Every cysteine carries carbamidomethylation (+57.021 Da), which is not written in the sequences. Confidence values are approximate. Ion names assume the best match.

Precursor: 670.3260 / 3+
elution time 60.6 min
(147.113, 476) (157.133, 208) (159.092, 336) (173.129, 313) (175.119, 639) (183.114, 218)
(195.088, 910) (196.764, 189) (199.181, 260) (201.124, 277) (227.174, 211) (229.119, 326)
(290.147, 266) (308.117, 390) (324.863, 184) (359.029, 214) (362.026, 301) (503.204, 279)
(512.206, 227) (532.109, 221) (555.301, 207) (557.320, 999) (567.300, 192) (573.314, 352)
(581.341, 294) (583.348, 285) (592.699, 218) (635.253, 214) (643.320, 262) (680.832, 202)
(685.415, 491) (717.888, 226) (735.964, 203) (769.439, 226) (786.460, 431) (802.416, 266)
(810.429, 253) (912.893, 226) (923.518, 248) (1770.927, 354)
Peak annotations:
* 557.320 = y4
* 195.088 = b2
* 175.119 = y1
* 685.415 = y5
* 786.460 = y6
* 308.117 = b3-H2O
* 159.092 = immonium W
* 923.518 = y7
* 512.206 = b4
* 769.439 = y6-NH3
Rank 1: HGMWGAGLEM[Oxidation]HTKPWVR [high, 90%]
Mods: oxidation on M10 | Elemental formula: C90H133N27O22S2 | Precursor mass error: +0.1 ppm | Bonds covered: 7 of 16 | Observed mass: 2007.956 Da | Order not shown by the fragments: H1-G2, M3-W4, G5-M10, P14-V16

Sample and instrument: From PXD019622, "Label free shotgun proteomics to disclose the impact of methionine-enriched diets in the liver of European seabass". The specimen is from Dicentrarchus labrax. Experimental condition: material: liver; time: 85 days of feeding. The proteins were cleaved with trypsin. Instrument | Q Exactive.